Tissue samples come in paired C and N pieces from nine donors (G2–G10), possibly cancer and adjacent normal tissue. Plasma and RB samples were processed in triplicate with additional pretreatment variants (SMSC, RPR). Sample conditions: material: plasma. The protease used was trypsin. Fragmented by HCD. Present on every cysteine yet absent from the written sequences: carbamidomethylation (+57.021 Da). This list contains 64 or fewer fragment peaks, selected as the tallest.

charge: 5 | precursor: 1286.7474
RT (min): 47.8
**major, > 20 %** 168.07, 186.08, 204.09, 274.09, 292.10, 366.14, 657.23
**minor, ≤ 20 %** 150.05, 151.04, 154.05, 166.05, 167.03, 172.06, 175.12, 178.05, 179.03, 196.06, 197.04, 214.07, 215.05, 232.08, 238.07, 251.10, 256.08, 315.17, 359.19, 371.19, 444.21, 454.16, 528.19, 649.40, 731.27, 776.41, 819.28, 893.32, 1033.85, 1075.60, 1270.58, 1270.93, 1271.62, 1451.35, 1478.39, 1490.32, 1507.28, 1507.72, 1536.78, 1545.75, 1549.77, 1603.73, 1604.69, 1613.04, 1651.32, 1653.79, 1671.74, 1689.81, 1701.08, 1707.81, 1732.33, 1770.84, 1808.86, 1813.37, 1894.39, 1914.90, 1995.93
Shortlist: no confident match